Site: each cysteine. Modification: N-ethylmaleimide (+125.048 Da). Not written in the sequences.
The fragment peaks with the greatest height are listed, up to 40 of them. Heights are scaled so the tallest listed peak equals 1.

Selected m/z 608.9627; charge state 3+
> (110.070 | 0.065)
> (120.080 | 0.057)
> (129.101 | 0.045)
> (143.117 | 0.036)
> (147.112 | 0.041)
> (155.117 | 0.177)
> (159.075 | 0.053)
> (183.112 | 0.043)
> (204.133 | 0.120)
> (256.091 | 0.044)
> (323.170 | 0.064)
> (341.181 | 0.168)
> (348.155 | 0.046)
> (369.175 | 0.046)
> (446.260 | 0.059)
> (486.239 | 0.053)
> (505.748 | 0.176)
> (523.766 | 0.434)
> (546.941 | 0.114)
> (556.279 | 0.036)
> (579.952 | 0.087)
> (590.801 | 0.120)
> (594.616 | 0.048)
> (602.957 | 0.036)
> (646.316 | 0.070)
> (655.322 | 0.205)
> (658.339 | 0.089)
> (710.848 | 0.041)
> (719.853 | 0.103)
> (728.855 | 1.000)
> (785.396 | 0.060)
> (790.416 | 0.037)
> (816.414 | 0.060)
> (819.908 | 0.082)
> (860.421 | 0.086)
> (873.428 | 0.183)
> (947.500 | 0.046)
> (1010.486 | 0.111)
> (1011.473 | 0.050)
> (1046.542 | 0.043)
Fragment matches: 147.112 y1, 204.133 y2, 446.260 y4, 658.339 y6, 816.414 y8, 873.428 y9, 1010.486 y10, 505.748 y10^2+, 590.801 y12^2+, 655.322 y13^2+, 728.855 y14^2+, 785.396 y15^2+, 819.908 y16^2+, 546.941 y16^3+, 256.091 b3, 369.175 b4, 129.101 y1-H2O, 646.316 y13-H2O^2+, 719.853 y14-H2O^2+, 159.075 a2, 341.181 a4, 602.957 parent-H2O^3+, 155.117 S[-18.0106]I-CO internal, 183.112 S[-18.0106]I internal, 348.155 FEA internal, 110.070 imm(H), 120.080 imm(F)
Likeliest peptide: DAS[-18.0106]IFEAVHGSAPDIEGK
Confidence: 75%
Alternative assignments: D[-18.0106]ASIFEAVHGSAPDIEGK - 10%
The doubt is over which residue is modified.

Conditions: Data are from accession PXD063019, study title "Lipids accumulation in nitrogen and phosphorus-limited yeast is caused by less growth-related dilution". Species in the dataset: Yarrowia lipolytica and Rhodotorula toruloides. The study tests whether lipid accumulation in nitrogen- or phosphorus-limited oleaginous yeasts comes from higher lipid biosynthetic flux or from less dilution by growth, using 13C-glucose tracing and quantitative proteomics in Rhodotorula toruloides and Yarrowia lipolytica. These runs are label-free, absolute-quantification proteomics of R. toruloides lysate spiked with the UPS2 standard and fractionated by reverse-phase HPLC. Experimental condition: strain: IFO0880; material: cells; method: label-free data-dependent acquisition, Orbitrap Fusion Lumos. The peptides come from proteins digested with trypsin. Acquired with HCD fragmentation.